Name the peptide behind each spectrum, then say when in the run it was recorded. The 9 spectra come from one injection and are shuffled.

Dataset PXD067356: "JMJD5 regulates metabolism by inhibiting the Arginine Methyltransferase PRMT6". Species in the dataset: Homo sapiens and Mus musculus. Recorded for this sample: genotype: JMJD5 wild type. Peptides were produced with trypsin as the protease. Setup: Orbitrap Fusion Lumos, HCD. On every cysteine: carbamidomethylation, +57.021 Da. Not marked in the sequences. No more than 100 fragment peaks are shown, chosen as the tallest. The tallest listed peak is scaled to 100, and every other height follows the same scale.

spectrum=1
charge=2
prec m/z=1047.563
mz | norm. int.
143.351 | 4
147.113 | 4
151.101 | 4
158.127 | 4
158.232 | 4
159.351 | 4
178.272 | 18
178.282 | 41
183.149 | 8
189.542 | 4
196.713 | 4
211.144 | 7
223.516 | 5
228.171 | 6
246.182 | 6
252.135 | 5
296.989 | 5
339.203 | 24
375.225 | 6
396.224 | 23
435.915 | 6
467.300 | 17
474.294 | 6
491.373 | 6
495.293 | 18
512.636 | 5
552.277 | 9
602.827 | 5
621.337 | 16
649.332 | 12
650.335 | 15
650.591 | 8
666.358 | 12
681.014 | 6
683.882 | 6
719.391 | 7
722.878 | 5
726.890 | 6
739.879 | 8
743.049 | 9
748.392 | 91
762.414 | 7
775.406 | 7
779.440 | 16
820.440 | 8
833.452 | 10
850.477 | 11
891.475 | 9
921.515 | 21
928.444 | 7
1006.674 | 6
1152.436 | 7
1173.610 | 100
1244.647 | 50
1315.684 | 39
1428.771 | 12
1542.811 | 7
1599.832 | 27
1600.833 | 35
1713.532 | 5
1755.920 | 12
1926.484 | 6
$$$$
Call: PLQGVGNLAAPNAATSSAVEVK
Estimated confidence: confident
Peak labels:
147.113 → y1
183.149 → a2
211.144 → b2
228.171 → y2-H2O
246.182 → y2
339.203 → b3
375.225 → y3
396.224 → b4
467.300 → a5
474.294 → y4
495.293 → b5
649.332 → b7-NH3
666.358 → b7
719.391 → y7
762.414 → b8-NH3
779.440 → b8
820.440 → y8
833.452 → b9-NH3
850.477 → b9
891.475 → y9
921.515 → b10
1173.610 → y12
1244.647 → y13
1315.684 → y14
1428.771 → y15
1542.811 → y16
1599.832 → y17
1600.833 → y17 iso1
1755.920 → y19
RT (min): 36.9

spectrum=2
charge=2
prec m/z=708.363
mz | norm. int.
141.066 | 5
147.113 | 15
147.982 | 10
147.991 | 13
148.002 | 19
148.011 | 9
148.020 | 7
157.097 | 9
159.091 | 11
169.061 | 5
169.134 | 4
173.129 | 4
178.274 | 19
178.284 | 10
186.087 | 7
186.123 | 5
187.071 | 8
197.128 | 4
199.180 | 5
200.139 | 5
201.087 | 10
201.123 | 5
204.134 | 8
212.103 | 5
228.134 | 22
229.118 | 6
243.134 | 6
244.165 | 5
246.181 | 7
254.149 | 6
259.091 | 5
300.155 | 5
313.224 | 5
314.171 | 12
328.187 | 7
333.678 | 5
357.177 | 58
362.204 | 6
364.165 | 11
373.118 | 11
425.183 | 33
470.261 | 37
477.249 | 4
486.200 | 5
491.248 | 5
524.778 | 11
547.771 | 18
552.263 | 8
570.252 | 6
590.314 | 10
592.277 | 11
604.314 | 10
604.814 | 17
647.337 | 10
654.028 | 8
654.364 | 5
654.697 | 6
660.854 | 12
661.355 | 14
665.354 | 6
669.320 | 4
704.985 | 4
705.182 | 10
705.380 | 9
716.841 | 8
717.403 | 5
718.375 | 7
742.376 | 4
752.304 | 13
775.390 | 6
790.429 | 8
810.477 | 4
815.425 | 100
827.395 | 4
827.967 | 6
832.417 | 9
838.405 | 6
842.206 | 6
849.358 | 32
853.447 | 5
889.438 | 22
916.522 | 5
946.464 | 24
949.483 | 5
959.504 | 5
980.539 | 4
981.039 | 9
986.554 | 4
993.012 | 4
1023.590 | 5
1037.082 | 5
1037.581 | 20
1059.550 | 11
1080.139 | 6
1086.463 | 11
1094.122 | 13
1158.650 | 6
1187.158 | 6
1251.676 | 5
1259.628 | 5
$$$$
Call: [+43.0058]-IAELMPGASGAEVK
Estimated confidence: probable
Peak labels:
147.113 → y1
157.097 → b1
200.139 → a2
228.134 → b2
246.181 → y2
300.155 → internal AEV
314.171 → internal AEL
357.177 → b3
470.261 → b4
590.314 → y6
661.355 → y7
718.375 → y8
815.425 → y9
946.464 → y10
1059.550 → y11
1259.628 → y13
RT (min): 47.1

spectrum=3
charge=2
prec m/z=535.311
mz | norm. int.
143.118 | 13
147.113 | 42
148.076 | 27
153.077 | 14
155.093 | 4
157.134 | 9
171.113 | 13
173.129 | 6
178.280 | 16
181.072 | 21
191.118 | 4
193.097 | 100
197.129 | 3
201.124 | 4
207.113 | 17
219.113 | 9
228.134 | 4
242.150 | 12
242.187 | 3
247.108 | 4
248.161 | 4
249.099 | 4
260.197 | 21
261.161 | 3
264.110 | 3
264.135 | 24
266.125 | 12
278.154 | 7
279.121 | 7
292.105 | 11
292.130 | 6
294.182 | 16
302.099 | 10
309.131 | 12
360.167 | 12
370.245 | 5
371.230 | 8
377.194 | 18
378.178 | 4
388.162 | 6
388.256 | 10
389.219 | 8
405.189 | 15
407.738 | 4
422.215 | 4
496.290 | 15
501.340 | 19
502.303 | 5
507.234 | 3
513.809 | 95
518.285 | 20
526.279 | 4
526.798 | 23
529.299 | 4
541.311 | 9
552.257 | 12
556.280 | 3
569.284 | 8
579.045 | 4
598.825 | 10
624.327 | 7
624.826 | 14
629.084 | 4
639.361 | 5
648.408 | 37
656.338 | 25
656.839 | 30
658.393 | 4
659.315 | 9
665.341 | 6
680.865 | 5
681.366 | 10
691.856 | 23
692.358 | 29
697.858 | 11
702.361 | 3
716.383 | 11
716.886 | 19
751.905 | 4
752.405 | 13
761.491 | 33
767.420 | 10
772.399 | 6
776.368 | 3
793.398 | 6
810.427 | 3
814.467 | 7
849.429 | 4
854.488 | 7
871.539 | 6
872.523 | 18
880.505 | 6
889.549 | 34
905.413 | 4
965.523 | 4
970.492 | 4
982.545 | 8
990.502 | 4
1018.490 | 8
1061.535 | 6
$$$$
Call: [+43.0058]-HQLFLQLK
Estimated confidence: probable
Peak labels:
147.113 → y1
153.077 → a1
181.072 → b1
242.187 → y2-H2O
260.197 → y2
292.105 → b2-NH3
309.131 → b2
370.245 → y3-H2O
371.230 → y3-NH3
388.256 → y3
389.219 → internal QLF
405.189 → b3-NH3
422.215 → b3
501.340 → y4
502.303 → internal QLFL
526.798 → precursor-NH3++
552.257 → b4-NH3
569.284 → b4
648.408 → y5
665.341 → b5-NH3
761.491 → y6
793.398 → b6-NH3
810.427 → b6
872.523 → y7-NH3
889.549 → y7
RT (min): 39.2

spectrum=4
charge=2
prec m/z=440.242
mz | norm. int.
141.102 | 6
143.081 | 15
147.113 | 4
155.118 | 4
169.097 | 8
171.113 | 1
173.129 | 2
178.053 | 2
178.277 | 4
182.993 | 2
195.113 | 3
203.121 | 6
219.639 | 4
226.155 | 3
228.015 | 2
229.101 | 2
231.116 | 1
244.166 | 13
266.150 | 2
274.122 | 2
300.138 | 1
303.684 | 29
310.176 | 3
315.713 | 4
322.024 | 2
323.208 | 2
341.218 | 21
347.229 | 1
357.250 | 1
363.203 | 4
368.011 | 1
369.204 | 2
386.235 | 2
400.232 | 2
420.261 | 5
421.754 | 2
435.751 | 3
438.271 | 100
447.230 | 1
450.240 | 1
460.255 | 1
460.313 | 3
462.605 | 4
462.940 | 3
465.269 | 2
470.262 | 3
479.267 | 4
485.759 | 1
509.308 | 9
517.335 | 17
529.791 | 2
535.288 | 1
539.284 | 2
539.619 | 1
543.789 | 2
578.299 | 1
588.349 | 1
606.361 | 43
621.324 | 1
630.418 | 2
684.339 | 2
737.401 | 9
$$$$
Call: [+43.0058]-VMPAPPPK
Estimated confidence: probable
Peak labels:
141.102 → internal PA-CO
143.081 → b1
147.113 → y1
169.097 → internal PA
195.113 → internal PP
219.639 → y4++
226.155 → y2-H2O
229.101 → internal MP
244.166 → y2
266.150 → internal PAP
274.122 → b2
300.138 → internal MPA
303.684 → y6++
323.208 → y3-H2O
341.218 → y3
363.203 → internal PAPP
369.204 → y7++
420.261 → y4-H2O
438.271 → y4
460.255 → internal PAPPP
509.308 → y5
606.361 → y6
737.401 → y7
RT (min): 30.3

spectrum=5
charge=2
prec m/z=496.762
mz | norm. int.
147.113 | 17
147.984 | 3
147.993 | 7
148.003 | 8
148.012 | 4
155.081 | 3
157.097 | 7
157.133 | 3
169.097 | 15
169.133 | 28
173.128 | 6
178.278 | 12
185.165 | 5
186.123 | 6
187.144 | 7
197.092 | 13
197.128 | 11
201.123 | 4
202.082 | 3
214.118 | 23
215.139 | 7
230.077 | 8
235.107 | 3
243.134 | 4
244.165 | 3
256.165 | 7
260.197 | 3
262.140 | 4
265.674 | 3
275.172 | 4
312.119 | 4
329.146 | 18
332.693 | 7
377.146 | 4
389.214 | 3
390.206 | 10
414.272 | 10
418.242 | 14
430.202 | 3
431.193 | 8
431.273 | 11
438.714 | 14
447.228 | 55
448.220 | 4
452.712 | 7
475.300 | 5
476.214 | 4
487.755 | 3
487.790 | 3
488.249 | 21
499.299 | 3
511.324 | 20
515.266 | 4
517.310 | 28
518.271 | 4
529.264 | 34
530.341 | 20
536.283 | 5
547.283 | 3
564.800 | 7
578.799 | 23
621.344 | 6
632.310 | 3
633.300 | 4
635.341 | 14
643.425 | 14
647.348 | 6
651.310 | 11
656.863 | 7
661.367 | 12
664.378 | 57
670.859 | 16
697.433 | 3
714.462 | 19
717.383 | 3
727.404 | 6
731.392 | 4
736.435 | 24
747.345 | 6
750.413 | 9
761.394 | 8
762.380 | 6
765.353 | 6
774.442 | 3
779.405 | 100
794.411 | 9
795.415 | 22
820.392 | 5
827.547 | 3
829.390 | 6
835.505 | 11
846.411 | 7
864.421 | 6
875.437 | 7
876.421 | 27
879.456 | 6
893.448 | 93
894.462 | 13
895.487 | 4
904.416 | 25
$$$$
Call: VNDFVRDK
Estimated confidence: confident
Peak labels:
147.113 → y1
186.123 → a2
197.092 → b2-NH3
202.082 → internal ND-CO
214.118 → b2
230.077 → internal ND
262.140 → y2
312.119 → b3-NH3
329.146 → b3
332.693 → y5++
377.146 → internal NDF
390.206 → y6++
418.242 → y3
438.714 → y7-NH3++
447.228 → y7++
448.220 → a4
476.214 → b4
487.755 → precursor-H2O++
488.249 → precursor-NH3++
499.299 → y4-H2O
517.310 → y4
518.271 → internal DFVR
647.348 → y5-NH3
664.378 → y5
761.394 → y6-H2O
762.380 → y6-NH3
779.405 → y6
829.390 → b7-NH3
846.411 → b7
875.437 → y7-H2O
876.421 → y7-NH3
893.448 → y7
RT (min): 33.3

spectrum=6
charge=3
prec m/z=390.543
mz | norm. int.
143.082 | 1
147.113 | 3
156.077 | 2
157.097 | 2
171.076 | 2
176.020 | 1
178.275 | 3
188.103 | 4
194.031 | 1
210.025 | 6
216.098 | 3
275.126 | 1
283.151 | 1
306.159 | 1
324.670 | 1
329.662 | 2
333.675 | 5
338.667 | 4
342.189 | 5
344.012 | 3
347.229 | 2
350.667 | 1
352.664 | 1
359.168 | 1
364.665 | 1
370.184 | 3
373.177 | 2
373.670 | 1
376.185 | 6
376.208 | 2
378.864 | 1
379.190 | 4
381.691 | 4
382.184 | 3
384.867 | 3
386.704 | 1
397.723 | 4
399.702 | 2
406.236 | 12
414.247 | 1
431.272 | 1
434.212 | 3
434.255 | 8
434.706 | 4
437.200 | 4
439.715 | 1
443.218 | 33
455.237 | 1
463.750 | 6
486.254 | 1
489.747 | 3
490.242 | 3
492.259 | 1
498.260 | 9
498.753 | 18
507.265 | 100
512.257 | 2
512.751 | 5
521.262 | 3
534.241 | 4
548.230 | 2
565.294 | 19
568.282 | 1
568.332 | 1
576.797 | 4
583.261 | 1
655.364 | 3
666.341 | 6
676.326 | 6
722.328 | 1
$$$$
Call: [+43.0058]-ISDRSHRQK
Estimated confidence: probable
Peak labels:
147.113 → y1
157.097 → b1
359.168 → internal SDR
384.867 → precursor-NH3+++
397.723 → y6-NH3++
406.236 → y6++
414.247 → y3-NH3
431.272 → y3
439.715 → b7-NH3++
455.237 → y7-NH3++
463.750 → y7++
498.260 → y8-H2O++
498.753 → y8-NH3++
507.265 → y8++
512.257 → b8++
568.332 → y4
655.364 → y5
722.328 → b6-NH3
RT (min): 6.3

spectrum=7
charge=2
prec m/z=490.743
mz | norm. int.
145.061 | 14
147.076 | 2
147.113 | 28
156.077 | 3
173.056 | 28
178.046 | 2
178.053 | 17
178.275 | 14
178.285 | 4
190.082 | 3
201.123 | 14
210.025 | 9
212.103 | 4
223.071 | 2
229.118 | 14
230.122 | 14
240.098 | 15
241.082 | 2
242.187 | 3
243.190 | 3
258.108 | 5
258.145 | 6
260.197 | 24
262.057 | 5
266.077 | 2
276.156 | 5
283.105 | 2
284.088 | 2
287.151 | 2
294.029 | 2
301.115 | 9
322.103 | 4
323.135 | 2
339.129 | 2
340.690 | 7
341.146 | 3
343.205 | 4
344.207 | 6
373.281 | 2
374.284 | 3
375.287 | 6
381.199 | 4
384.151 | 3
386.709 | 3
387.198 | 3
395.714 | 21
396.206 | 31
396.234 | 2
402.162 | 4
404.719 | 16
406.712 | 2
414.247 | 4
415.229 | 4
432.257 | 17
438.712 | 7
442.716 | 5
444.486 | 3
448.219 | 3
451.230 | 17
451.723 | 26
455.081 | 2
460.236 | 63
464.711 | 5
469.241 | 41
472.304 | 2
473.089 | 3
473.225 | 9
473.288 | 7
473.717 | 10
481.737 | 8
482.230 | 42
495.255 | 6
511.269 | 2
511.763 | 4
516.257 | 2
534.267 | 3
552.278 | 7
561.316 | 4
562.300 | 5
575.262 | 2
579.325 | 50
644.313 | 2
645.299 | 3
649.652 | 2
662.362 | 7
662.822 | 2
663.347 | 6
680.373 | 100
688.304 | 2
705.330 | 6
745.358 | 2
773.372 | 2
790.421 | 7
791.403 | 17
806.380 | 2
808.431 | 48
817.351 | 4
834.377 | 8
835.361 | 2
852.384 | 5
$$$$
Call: [+43.0058]-EQTFREK
Estimated confidence: probable
Peak labels:
145.061 → a1
147.113 → y1
173.056 → b1
258.145 → y2-H2O
276.156 → y2
283.105 → b2-H2O
284.088 → b2-NH3
301.115 → b2
340.690 → y5++
384.151 → b3-H2O
395.714 → y6-H2O++
396.206 → y6-NH3++
402.162 → b3
404.719 → y6++
414.247 → y3-H2O
415.229 → y3-NH3
432.257 → y3
481.737 → precursor-H2O++
482.230 → precursor-NH3++
534.267 → internal TFRE
561.316 → y4-H2O
562.300 → y4-NH3
579.325 → y4
662.362 → y5-H2O
663.347 → y5-NH3
680.373 → y5
688.304 → b5-NH3
705.330 → b5
790.421 → y6-H2O
791.403 → y6-NH3
806.380 → a6
808.431 → y6
817.351 → b6-NH3
834.377 → b6
RT (min): 18.3

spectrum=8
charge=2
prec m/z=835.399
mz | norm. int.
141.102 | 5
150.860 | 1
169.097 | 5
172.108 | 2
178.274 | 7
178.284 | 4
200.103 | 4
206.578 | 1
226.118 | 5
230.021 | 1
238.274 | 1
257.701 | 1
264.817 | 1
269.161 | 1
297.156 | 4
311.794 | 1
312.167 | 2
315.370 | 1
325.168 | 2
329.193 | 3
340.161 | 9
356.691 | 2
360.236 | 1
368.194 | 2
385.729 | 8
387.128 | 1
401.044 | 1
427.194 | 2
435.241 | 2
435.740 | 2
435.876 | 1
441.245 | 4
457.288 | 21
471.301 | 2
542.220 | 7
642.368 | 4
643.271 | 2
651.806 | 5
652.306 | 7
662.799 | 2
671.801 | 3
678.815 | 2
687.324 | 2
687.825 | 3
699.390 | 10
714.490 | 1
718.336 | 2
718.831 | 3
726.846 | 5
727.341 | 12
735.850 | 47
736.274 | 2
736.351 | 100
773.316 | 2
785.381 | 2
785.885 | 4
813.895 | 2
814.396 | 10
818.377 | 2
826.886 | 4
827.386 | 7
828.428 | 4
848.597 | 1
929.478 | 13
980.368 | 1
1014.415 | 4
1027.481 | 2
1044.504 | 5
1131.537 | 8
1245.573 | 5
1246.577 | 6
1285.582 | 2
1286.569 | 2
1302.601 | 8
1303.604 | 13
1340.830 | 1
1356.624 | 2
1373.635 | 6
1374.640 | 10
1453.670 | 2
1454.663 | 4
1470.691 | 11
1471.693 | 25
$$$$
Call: [+43.0058]-GVPAGNSDTEGGQPGRK
Estimated confidence: probable
Peak labels:
172.108 → a2
200.103 → b2
226.118 → internal PAG
269.161 → a3
297.156 → b3
340.161 → internal PAGN
360.236 → y3
368.194 → b4
427.194 → internal PAGNS
457.288 → y4
542.220 → internal PAGNSD
642.368 → y6
651.806 → y13++
652.306 → y13++ iso1
678.815 → y14-NH3++
687.324 → y14++
687.825 → y14++ iso1
699.390 → y7
726.846 → y15-H2O++
727.341 → y15-NH3++
735.850 → y15++
785.381 → y16++
826.886 → precursor-NH3++
827.386 → precursor-NH3++ iso1
828.428 → y8
929.478 → y9
1027.481 → y10-NH3
1044.504 → y10
1131.537 → y11
1245.573 → y12
1246.577 → y12 iso1
1285.582 → y13-NH3
1302.601 → y13
1303.604 → y13 iso1
1356.624 → y14-NH3
1373.635 → y14
1374.640 → y14 iso1
1453.670 → y15-NH3
1454.663 → y15-NH3 iso1
1470.691 → y15
RT (min): 19.2

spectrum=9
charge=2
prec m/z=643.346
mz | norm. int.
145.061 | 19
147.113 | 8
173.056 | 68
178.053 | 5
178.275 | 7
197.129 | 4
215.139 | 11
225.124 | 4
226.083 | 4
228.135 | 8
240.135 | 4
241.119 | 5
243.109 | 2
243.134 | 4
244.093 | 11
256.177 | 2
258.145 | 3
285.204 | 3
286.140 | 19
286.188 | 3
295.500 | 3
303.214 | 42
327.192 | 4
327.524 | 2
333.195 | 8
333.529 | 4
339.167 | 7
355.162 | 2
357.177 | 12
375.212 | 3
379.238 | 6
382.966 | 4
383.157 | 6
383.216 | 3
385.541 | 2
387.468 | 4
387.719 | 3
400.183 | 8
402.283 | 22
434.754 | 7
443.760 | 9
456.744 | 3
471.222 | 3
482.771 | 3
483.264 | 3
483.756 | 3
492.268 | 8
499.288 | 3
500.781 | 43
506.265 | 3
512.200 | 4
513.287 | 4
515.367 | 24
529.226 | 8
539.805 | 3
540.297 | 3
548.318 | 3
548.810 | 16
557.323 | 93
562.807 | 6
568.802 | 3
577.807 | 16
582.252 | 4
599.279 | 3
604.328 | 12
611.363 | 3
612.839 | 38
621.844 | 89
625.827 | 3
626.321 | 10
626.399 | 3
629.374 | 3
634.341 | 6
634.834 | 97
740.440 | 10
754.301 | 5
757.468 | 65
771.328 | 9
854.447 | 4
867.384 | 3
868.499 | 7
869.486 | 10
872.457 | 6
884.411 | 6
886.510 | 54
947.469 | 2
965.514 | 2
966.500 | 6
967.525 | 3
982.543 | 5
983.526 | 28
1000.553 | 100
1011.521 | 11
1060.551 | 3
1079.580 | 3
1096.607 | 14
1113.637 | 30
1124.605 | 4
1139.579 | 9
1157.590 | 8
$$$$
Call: [+43.0058]-ELNENQLVRK
Estimated confidence: probable
Peak labels:
145.061 → a1
147.113 → y1
173.056 → b1
226.083 → internal NE-H2O
228.135 → internal LN
243.109 → internal NQ
244.093 → internal NE
256.177 → internal VR
258.145 → a2
285.204 → y2-H2O
286.140 → b2
286.188 → y2-NH3
303.214 → y2
339.167 → internal LNE-H2O
357.177 → internal LNE
379.238 → y6++
383.157 → b3-NH3
400.183 → b3
402.283 → y3
434.754 → y7-H2O++
443.760 → y7++
471.222 → internal LNEN
492.268 → y8-NH3++
500.781 → y8++
512.200 → b4-NH3
515.367 → y4
529.226 → b4
548.318 → y9-H2O++
548.810 → y9-NH3++
557.323 → y9++
626.399 → y5-NH3
634.341 → precursor-H2O++
634.834 → precursor-NH3++
740.440 → y6-NH3
754.301 → b6-NH3
757.468 → y6
771.328 → b6
867.384 → b7-NH3
868.499 → y7-H2O
869.486 → y7-NH3
884.411 → b7
886.510 → y7
982.543 → y8-H2O
983.526 → y8-NH3
1000.553 → y8
1096.607 → y9-NH3
1113.637 → y9
1139.579 → b9
RT (min): 28.3